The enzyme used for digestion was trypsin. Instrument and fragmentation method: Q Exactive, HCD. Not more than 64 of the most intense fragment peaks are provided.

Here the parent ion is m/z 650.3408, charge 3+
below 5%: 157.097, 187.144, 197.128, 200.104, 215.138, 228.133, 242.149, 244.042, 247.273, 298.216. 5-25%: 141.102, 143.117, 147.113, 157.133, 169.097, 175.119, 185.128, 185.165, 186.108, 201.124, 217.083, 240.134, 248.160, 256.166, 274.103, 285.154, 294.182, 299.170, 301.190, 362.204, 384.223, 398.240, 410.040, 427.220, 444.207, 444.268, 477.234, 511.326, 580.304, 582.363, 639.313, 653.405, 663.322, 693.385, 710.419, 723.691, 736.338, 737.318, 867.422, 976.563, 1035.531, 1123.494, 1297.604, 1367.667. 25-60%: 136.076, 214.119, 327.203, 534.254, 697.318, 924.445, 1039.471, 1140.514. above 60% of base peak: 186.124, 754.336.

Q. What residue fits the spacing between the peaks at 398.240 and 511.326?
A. Observed difference: 113.086. Matching residue: leucine or isoleucine (L/I). Residue mass: 113.084.

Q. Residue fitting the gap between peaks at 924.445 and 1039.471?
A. It works out to 115.026, which fits aspartate (D) (residue mass 115.027).

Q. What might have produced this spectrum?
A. NVIALAAGVTDGLGYGDNTK
ID confidence: 99%

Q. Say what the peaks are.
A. 136.076 (immonium Y) | 147.113 (y_1) | 157.097 (int. GV) | 157.133 (int. IA-CO) | 185.128 (int. IA) | 186.124 (a_2) | 200.104 (int. AAG) | 201.124 (int. VT) | 214.119 (b_2) | 217.083 (int. TD) | 228.133 (int. AGV) | 248.160 (y_2) | 256.166 (int. ALA) | 274.103 (int. TDG) | 298.216 (int. IAL) | 299.170 (int. AAGV) | 327.203 (b_3) | 362.204 (y_3) | 398.240 (b_4) | 477.234 (y_4) | 511.326 (b_5) | 534.254 (y_5) | 582.363 (b_6) | 653.405 (b_7) | 693.385 (b_8-NH3) | 697.318 (y_6) | 710.419 (b_8) | 737.318 (y_7-NH3) | 754.336 (y_7) | 867.422 (y_8) | 924.445 (y_9) | 1039.471 (y_10) | 1123.494 (y_11-NH3) | 1140.514 (y_11)

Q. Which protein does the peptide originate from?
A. Glycerol-3-phosphate dehydrogenase [NAD(P)+] (gpsA, B0MEA8, Anaerostipes caccae), residues 190 to 209.

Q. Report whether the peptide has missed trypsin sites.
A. There are none.

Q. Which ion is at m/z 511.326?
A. m/z 511.326 is identified as b_5, representing the first 5 residues (NVIAL), charge 1+.

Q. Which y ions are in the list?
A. y1, y2, y3, y4, y5, y6, y7, y8, y9, y10 and y11.